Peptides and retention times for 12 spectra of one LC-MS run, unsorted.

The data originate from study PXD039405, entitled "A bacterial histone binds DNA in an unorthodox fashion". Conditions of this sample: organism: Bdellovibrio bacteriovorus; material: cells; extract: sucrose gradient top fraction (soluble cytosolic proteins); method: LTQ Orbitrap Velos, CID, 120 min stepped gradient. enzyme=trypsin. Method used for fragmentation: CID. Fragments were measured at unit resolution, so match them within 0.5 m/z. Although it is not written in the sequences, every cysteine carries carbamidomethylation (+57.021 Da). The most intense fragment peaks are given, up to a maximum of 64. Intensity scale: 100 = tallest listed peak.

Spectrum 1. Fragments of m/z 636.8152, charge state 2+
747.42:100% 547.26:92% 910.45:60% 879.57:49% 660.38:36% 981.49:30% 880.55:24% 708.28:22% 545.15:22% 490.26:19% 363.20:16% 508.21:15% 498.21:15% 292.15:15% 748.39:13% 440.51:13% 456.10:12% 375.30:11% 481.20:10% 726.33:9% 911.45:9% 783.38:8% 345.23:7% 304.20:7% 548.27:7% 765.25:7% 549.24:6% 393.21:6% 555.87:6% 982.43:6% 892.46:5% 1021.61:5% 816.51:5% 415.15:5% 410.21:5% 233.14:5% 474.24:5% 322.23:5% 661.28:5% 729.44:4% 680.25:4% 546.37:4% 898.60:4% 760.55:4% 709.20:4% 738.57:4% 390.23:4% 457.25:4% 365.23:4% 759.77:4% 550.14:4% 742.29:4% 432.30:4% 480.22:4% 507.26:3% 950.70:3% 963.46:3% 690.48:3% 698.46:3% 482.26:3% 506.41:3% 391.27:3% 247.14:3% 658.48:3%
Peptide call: SGFAYSIGDSIR
Estimated probability: 99%
Explained peaks:
292.15 b3
345.23 b4-H2O
363.20 b4
375.30 y3
490.26 y4
498.21 a5
508.21 b5-H2O
547.26 y5
548.27 y5 iso1
660.38 y6
661.28 y6 iso1
708.28 b7-H2O
709.20 b7-H2O iso1
726.33 b7
729.44 y7-H2O
747.42 y7
748.39 y7 iso1
783.38 b8
892.46 y8-H2O
910.45 y8
911.45 y8 iso1
963.46 y9-H2O
981.49 y9
982.43 y9 iso1
Eluted at 102.5 min

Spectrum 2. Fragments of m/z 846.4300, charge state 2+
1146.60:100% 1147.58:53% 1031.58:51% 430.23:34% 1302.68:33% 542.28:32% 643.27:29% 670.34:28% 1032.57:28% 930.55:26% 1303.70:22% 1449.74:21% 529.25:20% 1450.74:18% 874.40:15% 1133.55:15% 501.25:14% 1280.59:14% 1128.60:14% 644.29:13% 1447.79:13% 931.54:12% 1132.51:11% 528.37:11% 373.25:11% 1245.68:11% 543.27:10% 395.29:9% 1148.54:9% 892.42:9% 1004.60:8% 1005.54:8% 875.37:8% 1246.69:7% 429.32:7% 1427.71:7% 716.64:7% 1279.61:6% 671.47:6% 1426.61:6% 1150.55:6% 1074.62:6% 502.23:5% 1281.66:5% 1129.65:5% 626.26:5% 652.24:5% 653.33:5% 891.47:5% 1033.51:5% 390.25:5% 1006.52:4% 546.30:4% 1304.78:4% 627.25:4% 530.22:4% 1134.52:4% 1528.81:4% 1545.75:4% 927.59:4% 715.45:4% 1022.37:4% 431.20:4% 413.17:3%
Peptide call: QNFGVDTFLQFFTK
Estimated probability: 99%
Explained peaks:
373.25 b3-NH3
390.25 b3
395.29 y3
429.32 b4-H2O
430.23 b4-NH3
431.20 b4-NH3 iso1
528.37 b5-H2O
529.25 b5-NH3
530.22 b5-NH3 iso1
542.28 y4
543.27 y4 iso1
546.30 b5
643.27 b6-H2O
670.34 y5
671.47 y5 iso1
891.47 b8-H2O
892.42 b8-NH3
930.55 y7
931.54 y7 iso1
1022.37 b9
1031.58 y8
1032.57 y8 iso1
1128.60 y9-H2O
1132.51 b10-H2O
1133.55 b10-NH3
1134.52 b10-NH3 iso1
1146.60 y9
1147.58 y9 iso1
1150.55 b10
1245.68 y10
1246.69 y10 iso1
1279.61 b11-H2O
1280.59 b11-NH3
1281.66 b11-NH3 iso1
1302.68 y11
1303.70 y11 iso1
1426.61 b12-H2O
1427.71 b12-NH3
1449.74 y12
1450.74 y12 iso1
1528.81 b13-NH3
Eluted at 138.3 min

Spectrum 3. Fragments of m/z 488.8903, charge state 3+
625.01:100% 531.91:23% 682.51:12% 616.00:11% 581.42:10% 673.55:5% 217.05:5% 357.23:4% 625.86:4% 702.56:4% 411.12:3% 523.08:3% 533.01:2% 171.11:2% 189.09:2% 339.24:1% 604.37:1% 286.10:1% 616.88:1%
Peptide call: TDSVNTNEADRDK
Estimated probability: 99%
Explained peaks:
217.05 b2
531.91 y9^2+
581.42 y10^2+
616.00 y11-H2O^2+
625.01 y11^2+
682.51 y12^2+
Eluted at 28.1 min

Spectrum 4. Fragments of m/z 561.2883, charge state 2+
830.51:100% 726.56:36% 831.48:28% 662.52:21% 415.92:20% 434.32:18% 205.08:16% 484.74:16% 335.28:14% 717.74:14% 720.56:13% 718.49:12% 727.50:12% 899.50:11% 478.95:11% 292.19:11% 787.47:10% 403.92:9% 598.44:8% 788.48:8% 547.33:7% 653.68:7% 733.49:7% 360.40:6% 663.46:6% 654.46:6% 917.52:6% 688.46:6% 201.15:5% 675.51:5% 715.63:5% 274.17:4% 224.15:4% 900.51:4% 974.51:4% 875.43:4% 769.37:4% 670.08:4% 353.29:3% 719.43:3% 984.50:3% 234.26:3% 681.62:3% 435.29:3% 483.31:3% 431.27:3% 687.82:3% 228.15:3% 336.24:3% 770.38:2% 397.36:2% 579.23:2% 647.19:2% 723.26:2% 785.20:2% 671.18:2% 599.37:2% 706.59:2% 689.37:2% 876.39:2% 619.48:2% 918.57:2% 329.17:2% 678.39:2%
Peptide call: M[+15.9949]GSPWIVTSK
Estimated probability: 99%
Explained peaks:
205.08 b2
234.26 y2
274.17 b3-H2O
292.19 b3
335.28 y3
415.92 y7^2+
434.32 y4
435.29 y4 iso1
478.95 y9-H2O^2+
688.46 b6
689.37 b6 iso1
733.49 y6
769.37 b7-H2O
787.47 b7
830.51 y7
831.48 y7 iso1
899.50 y8-H2O
917.52 y8
918.57 y8 iso1
974.51 y9
Eluted at 76.6 min

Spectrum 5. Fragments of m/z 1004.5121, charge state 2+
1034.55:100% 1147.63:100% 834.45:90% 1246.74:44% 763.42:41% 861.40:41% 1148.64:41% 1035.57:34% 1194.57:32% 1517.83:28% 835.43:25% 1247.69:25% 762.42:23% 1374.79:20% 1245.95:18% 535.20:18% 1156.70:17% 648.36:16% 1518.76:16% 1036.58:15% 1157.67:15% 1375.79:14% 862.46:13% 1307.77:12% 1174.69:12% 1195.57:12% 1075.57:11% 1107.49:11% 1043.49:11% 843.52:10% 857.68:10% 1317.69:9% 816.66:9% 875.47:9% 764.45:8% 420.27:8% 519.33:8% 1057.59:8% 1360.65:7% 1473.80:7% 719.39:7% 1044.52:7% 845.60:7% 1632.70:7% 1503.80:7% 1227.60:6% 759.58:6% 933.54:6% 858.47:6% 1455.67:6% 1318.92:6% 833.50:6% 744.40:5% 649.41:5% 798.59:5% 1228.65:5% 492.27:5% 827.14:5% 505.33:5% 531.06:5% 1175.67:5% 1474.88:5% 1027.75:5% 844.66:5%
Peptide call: YLVEEGAVITVADIDMNR
Estimated probability: 99%
Explained peaks:
420.27 y3
505.33 b4
535.20 y4
648.36 y5
649.41 y5 iso1
744.40 b7-H2O
762.42 b7
763.42 y6
764.45 y6 iso1
833.50 a8
834.45 y7
835.43 y7 iso1
843.52 b8-H2O
844.66 b8-H2O iso1
857.68 y16-H2O^2+
861.40 b8
862.46 b8 iso1
933.54 y8
1034.55 y9
1035.57 y9 iso1
1057.59 b10-H2O
1075.57 b10
1147.63 y10
1148.64 y10 iso1
1156.70 b11-H2O
1157.67 b11-H2O iso1
1174.69 b11
1175.67 b11 iso1
1227.60 b12-H2O
1246.74 y11
1247.69 y11 iso1
1317.69 y12
1360.65 b13
1374.79 y13
1375.79 y13 iso1
1473.80 b14
1474.88 b14 iso1
1503.80 y14
1632.70 y15
Eluted at 124.7 min

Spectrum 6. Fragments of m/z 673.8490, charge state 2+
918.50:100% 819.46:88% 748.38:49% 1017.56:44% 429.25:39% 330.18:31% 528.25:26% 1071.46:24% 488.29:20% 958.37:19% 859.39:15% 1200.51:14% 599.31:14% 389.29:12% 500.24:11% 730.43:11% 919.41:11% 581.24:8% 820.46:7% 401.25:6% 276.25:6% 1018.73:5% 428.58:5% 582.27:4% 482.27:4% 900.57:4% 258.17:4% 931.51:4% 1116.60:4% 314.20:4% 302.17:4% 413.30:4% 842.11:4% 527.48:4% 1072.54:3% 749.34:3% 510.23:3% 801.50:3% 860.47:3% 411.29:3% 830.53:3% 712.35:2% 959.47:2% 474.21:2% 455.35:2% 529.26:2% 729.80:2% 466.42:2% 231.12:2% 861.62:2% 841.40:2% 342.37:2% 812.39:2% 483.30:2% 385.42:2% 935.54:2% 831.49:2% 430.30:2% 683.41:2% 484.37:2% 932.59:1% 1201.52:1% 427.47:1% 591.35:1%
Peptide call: DDVVVAMEVLEK
Estimated probability: 99%
Explained peaks:
258.17 y2-H2O
276.25 y2
302.17 a3
330.18 b3
389.29 y3
401.25 a4
411.29 b4-H2O
429.25 b4
430.30 b4 iso1
488.29 y4
500.24 a5
510.23 b5-H2O
528.25 b5
529.26 b5 iso1
581.24 b6-H2O
599.31 b6
712.35 b7-H2O
730.43 b7 or y6-H2O
748.38 y6
749.34 y6 iso1
801.50 y7-H2O
819.46 y7
820.46 y7 iso1
841.40 b8-H2O
859.39 b8
860.47 b8 iso1
900.57 y8-H2O
918.50 y8
919.41 y8 iso1
958.37 b9
959.47 b9 iso1
1017.56 y9
1018.73 y9 iso1
1071.46 b10
1072.54 b10 iso1
1116.60 y10
1200.51 b11
1201.52 b11 iso1
Eluted at 124.5 min

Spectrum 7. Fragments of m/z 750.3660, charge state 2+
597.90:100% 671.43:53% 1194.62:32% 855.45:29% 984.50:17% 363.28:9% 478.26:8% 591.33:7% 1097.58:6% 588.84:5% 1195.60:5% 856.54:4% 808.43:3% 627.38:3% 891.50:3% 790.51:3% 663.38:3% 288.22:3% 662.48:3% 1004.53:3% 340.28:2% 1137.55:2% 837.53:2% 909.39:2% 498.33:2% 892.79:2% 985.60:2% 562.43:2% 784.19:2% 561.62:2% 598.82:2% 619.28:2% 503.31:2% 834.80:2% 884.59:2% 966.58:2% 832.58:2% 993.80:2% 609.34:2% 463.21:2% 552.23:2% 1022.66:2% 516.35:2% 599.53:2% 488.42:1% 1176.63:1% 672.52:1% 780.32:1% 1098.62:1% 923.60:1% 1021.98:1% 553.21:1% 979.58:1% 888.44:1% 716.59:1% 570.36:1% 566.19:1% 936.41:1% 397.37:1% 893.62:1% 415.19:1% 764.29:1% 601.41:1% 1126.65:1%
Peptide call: GTFPLEYTLDGMR
Estimated probability: 99%
Explained peaks:
363.28 y3
478.26 y4
498.33 b5-H2O
588.84 y10-H2O^2+
591.33 y5
597.90 y10^2+
627.38 b6-H2O
662.48 y11-H2O^2+
671.43 y11^2+
790.51 b7-H2O
808.43 b7
837.53 y7-H2O
855.45 y7
856.54 y7 iso1
891.50 b8-H2O
909.39 b8
984.50 y8
985.60 y8 iso1
1004.53 b9-H2O
1097.58 y9
1098.62 y9 iso1
1137.55 b10
1194.62 y10
1195.60 y10 iso1
Eluted at 122.1 min

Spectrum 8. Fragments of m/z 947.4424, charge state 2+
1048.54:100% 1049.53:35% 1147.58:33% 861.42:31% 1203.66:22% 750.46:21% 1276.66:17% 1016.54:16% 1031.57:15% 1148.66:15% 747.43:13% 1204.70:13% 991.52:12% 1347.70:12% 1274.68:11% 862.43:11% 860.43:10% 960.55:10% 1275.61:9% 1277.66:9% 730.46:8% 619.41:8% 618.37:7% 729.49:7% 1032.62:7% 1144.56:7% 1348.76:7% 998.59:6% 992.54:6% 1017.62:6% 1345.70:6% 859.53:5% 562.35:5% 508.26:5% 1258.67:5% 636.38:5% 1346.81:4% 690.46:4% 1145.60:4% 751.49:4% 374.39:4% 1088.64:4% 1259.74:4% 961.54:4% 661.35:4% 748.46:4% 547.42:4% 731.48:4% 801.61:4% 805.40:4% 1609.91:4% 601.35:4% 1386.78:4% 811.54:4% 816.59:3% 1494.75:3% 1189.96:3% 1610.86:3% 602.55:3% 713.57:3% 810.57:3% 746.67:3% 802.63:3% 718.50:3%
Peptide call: GQVDFAEVGIQNQCNSK
Estimated probability: 99%
Explained peaks:
508.26 y4
547.42 b5
601.35 b6-NH3
636.38 y5
729.49 b7-H2O
730.46 b7-NH3
731.48 b7-NH3 iso1
747.43 b7
748.46 b7 iso1
750.46 y6
751.49 y6 iso1
805.40 y14^2+
860.43 y7-H2O
861.42 y7-NH3
862.43 y7-NH3 iso1
991.52 y8
992.54 y8 iso1
998.59 b10-H2O
1016.54 b10
1017.62 b10 iso1
1031.57 y9-NH3
1032.62 y9-NH3 iso1
1048.54 y9
1049.53 y9 iso1
1144.56 b11
1145.60 b11 iso1
1147.58 y10
1148.66 y10 iso1
1276.66 y11
1277.66 y11 iso1
1347.70 y12
1348.76 y12 iso1
1386.78 b13
1494.75 y13
1609.91 y14
1610.86 y14 iso1
Eluted at 91.6 min

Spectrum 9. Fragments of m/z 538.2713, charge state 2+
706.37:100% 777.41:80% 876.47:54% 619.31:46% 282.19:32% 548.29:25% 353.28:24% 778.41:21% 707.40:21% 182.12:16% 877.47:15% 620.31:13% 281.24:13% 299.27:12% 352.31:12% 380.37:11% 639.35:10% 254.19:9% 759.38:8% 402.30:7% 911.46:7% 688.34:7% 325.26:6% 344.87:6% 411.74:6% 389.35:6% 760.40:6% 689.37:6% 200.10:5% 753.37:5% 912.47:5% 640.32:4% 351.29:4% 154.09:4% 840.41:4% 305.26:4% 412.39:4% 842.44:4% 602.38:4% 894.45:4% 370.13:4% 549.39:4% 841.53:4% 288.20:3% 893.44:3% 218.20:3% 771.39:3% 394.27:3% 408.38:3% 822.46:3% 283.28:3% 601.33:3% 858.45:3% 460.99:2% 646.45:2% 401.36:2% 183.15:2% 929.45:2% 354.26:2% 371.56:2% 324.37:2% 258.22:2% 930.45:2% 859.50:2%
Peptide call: QAVASAENSAK
Estimated probability: 99%
Explained peaks:
182.12 b2-H2O
200.10 b2
218.20 y2
281.24 b3-H2O
282.19 b3-NH3
288.20 y3-NH3
299.27 b3
305.26 y3
352.31 b4-H2O
353.28 b4-NH3
354.26 b4-NH3 iso1
380.37 y8-H2O^2+
402.30 y4-NH3
548.29 y5
549.39 y5 iso1
601.33 y6-H2O
602.38 y6-NH3
619.31 y6
620.31 y6 iso1
639.35 b7-H2O
688.34 y7-H2O
706.37 y7
707.40 y7 iso1
753.37 b8-H2O
759.38 y8-H2O
771.39 b8
777.41 y8
778.41 y8 iso1
840.41 b9-H2O
876.47 y9
877.47 y9 iso1
911.46 b10-H2O
Eluted at 26.7 min

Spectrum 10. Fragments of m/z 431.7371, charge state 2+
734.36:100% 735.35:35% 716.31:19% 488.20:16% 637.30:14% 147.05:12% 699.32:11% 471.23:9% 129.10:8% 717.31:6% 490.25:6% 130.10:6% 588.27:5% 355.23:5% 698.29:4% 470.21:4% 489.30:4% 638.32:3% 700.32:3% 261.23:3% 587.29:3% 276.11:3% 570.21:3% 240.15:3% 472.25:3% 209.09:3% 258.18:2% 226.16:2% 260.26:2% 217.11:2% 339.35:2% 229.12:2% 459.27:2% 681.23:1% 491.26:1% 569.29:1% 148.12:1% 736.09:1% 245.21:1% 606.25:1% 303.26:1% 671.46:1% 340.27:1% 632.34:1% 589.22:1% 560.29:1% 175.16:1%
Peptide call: KPFDVEK
Estimated probability: 99%
Explained peaks:
129.10 y1-H2O
147.05 y1
209.09 b2-NH3
226.16 b2
258.18 y2-H2O
276.11 y2
355.23 b3-H2O
470.21 b4-H2O
471.23 b4-NH3
488.20 b4
489.30 b4 iso1
490.25 y4
491.26 y4 iso1
570.21 b5-NH3
587.29 b5
637.30 y5
638.32 y5 iso1
698.29 b6-H2O
699.32 b6-NH3
700.32 b6-NH3 iso1
716.31 b6
734.36 y6
735.35 y6 iso1
Eluted at 34.1 min

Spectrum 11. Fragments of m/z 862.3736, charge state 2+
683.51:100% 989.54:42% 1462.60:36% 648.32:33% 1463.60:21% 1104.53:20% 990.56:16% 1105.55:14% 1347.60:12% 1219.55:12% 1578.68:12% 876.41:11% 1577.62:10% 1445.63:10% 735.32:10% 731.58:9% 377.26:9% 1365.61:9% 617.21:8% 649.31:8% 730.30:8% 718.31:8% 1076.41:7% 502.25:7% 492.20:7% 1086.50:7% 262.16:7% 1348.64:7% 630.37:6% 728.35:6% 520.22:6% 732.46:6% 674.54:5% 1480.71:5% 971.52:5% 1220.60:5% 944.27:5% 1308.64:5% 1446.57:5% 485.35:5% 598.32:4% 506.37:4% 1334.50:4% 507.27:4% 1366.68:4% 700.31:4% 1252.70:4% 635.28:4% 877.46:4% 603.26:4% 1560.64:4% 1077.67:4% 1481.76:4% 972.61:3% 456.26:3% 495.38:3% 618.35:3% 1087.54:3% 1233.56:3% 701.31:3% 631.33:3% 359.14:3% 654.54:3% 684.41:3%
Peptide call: NEDGGFDLLDRDDDK
Estimated probability: 99%
Explained peaks:
262.16 y2
377.26 y3
456.26 b5-NH3
492.20 y4
495.38 y8^2+
603.26 b6-NH3
617.21 y10-H2O^2+ or b11^2+
630.37 y5-H2O
648.32 y5
649.31 y5 iso1
683.51 y12^2+
718.31 b7-NH3
735.32 b7
876.41 y7
877.46 y7 iso1
971.52 y8-H2O
972.61 y8-H2O iso1
989.54 y8
990.56 y8 iso1
1076.41 b10
1086.50 y9-H2O
1104.53 y9
1105.55 y9 iso1
1233.56 y10-H2O
1308.64 y11
1347.60 b12
1365.61 y12
1366.68 y12 iso1
1445.63 b13-NH3
1446.57 b13-NH3 iso1
1462.60 b13
1480.71 y13
1481.76 y13 iso1
1560.64 b14-NH3
1577.62 b14
1578.68 b14 iso1
Eluted at 96.2 min

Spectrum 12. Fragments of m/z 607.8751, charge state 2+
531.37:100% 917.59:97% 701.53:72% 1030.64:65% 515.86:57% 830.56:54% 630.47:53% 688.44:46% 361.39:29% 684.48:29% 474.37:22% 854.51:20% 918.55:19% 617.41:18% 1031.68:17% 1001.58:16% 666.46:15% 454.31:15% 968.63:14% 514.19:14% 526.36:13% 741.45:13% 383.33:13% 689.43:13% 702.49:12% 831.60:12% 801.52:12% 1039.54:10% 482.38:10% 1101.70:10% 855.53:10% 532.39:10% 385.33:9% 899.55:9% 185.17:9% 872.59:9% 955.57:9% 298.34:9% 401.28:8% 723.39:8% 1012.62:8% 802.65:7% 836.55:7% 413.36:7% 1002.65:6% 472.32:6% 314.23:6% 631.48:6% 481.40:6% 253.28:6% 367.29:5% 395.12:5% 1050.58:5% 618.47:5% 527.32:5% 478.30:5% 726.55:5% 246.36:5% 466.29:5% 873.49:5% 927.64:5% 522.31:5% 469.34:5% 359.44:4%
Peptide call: LALSEAVGLTLK
Estimated probability: 99%
Explained peaks:
185.17 b2
298.34 b3
361.39 y3
367.29 b4-H2O
385.33 b4
474.37 y4
514.19 b5
515.86 y10^2+
531.37 y5
532.39 y5 iso1
630.47 y6
631.48 y6 iso1
666.46 b7-H2O
684.48 b7
701.53 y7
702.49 y7 iso1
723.39 b8-H2O
741.45 b8
830.56 y8
831.60 y8 iso1
836.55 b9-H2O
854.51 b9
855.53 b9 iso1
899.55 y9-H2O
917.59 y9
918.55 y9 iso1
927.64 a10
955.57 b10
1012.62 y10-H2O
1030.64 y10
1031.68 y10 iso1
1050.58 b11-H2O
1101.70 y11
Eluted at 118.0 min